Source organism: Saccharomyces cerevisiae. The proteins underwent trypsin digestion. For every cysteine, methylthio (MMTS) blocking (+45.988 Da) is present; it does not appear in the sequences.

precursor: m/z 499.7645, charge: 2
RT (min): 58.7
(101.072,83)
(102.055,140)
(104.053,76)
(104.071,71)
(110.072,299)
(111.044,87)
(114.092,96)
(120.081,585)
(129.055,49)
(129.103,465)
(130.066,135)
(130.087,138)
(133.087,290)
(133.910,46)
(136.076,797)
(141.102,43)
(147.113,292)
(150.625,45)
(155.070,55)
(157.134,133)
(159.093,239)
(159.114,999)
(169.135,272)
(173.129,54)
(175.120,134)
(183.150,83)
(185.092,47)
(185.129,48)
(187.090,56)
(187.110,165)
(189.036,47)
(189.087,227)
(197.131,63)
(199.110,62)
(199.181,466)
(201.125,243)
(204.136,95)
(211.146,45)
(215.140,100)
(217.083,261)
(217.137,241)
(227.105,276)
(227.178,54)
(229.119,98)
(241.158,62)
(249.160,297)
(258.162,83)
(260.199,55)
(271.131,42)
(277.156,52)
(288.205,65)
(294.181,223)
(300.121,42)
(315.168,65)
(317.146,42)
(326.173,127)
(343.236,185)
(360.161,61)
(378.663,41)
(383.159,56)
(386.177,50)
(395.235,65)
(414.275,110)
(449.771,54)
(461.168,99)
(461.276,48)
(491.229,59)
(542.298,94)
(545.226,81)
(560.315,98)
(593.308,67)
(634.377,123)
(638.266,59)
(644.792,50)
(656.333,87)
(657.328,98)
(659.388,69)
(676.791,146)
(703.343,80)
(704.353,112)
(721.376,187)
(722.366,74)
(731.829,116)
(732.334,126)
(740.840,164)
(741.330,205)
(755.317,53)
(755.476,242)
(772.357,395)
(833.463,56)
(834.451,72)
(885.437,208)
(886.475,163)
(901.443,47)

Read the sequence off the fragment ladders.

The precursor at m/z 499.7645 with charge 2+ has a neutral mass of 997.514 Da.

The y series goes from the C-terminus, and its starting value is water plus a proton (19.018):
y1 147.113: +128.095 = K
y2 294.181: +147.068 = F
y3 395.235: +101.054 = T
y4 542.298: +147.063 = F
y5 657.328: +115.030 = D
y6 772.357: +115.029 = D
y7 885.437: +113.080 = L/I
What remains between the final y ion and the whole peptide (MH+)? 113.08 = L/I

The match is LLDDFTFK (calculated mass 997.512 Da). The masses do not tell L from I, so that choice is not read from the ladders.

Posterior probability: 99%
Peak labels:
Imm-F 120.081
y1-H2O 129.103
y1-NH3 130.087
y1 147.113
a2 199.181
b2 227.178
y2-NH3 277.156
y2 294.181
y3 395.235
y4 542.298
y5 657.328
y6-NH3 755.317
y6 772.357
y7 885.437